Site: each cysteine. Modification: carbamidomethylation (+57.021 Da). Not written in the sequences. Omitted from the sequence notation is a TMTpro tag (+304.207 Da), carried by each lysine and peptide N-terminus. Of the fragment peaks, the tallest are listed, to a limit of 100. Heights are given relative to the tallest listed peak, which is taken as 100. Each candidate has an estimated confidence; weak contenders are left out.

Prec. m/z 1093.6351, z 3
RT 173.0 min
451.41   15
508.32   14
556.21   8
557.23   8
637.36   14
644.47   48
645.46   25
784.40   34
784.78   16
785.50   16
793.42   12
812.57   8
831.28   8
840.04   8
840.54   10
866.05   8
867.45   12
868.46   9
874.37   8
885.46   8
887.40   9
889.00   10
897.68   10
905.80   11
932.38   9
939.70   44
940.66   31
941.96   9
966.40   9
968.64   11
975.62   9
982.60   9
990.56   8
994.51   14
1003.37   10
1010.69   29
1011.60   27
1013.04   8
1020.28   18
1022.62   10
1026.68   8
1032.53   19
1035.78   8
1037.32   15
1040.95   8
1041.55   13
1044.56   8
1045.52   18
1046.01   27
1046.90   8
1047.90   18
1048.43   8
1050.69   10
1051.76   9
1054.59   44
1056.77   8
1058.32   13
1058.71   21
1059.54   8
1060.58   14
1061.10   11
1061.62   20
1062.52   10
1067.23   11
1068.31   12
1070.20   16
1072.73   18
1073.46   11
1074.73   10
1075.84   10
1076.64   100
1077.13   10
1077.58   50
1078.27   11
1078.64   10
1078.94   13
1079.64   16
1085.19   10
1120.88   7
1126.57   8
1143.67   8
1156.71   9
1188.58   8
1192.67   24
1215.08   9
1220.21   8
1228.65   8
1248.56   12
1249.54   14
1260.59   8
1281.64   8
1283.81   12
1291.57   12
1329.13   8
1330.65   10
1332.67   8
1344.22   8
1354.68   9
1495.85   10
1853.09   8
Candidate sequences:
- LLIPVVPGVDSLNSAM(+15.99)AASILLFEGK	probable
Chemical formula: C138[13C]14H254N30[15N]4O42S; Cleavages seen: 10 of 25; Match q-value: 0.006; From protein: rRNA methyltransferase 3, mitochondrial (MRM3, Q9HC36); Residues: 378-403; Species: Homo sapiens; Order not shown by the fragments: L1-I3, P4-V5, P7-S19
Interpreted peaks: 644.47 is b_3+, 939.70 is b_6+, 784.40 is y_4+, 940.66 is b_6+ 13C, 1010.69 is y_6+, 645.46 is b_3+ 13C, 451.41 is y_1+, 508.32 is y_2+, 637.36 is y_3+, 1078.94 is b_19++, 1248.56 is b_22++, 840.54 is b_5+, 897.68 is y_5+, 1220.21 is y_21++, 812.57 is a_5+, 990.56 is b_17-H2O++, 1260.59 is y_22-H2O++

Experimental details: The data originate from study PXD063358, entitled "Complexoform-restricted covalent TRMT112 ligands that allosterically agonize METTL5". The material is from Homo sapiens. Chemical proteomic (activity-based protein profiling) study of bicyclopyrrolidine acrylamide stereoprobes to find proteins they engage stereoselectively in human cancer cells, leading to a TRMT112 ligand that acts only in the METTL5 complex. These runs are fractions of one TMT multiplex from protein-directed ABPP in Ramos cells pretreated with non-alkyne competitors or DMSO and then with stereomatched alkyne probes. Recorded for this sample: strain: Ramos; material: cells; extract: streptavidin enrichment of probe-labelled proteins (protein-directed ABPP); method: TMT multiplex, MS3, Orbitrap; multiplexed conditions: DMSO or competitors FWG-1A, FWG-1B, FWG-2A, FWG-2B (50 µM, 3 h) followed by alkyne probes FWG-3A, FWG-3B, FWG-4A, FWG-4B (10 µM, 1 h); fraction: 01. Proteins were cut into peptides with trypsin. Tandem mass spectra were obtained by CID. Expect fragment mass errors of up to 0.5 m/z.